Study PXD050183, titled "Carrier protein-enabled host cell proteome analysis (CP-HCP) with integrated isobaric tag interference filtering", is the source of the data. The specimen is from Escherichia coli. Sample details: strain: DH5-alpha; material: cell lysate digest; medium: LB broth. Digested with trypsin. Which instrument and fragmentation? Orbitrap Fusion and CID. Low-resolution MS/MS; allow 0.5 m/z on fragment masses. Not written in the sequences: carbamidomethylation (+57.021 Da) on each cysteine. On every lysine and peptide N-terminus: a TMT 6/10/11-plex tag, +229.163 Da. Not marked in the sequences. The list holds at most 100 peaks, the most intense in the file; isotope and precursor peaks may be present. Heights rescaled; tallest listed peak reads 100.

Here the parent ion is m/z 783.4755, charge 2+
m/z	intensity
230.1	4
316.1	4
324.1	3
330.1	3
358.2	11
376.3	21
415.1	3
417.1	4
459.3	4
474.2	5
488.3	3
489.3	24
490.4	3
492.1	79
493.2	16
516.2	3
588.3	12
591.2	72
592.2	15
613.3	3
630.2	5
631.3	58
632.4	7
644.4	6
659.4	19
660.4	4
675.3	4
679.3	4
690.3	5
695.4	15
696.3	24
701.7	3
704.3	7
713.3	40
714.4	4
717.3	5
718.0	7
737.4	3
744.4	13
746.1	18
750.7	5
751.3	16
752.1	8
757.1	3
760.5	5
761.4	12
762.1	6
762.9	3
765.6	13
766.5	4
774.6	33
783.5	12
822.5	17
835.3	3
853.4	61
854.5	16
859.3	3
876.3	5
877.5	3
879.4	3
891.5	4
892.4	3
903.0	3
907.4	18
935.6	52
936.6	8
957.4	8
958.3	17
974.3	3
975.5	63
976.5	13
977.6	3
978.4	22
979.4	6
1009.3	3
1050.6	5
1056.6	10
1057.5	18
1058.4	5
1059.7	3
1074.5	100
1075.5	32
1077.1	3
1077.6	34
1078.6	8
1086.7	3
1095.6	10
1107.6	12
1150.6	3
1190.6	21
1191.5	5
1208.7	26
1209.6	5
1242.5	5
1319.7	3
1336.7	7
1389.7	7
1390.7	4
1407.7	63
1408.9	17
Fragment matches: 330.1 (a1), 358.2 (b1), 376.3 (y1), 459.3 (b2), 488.3 (a3), 489.3 (y2), 490.4 (y2 M+1), 516.2 (b3), 588.3 (y3), 613.3 (b4-18), 631.3 (b4), 632.4 (b4 M+1), 659.4 (y4), 660.4 (y4 M+1), 744.4 (b5), 774.6 (p-18^2), 822.5 (y5), 879.4 (a6), 907.4 (b6), 935.6 (y6), 936.6 (y6 M+1), 978.4 (b7), 979.4 (b7 M+1), 1050.6 (y7), 1077.6 (b8), 1078.6 (b8 M+1), 1107.6 (y8), 1190.6 (b9), 1191.5 (b9 M+1), 1208.7 (y9), 1209.6 (y9 M+1)
Assignment: QTGDLYAVLK
Estimated probability: 99%
Modified residues: only the fixed ones
Chemical formula: C66[13C]8H122N14[15N]2O20
Monoisotopic mass: 1564.9230 Da
Error: +8.6 ppm
From protein: Curved DNA-binding protein (cbpA, Q7AFV7)
Species: Escherichia coli
Observed mass: 1564.936 Da
Stretches of unproven order: none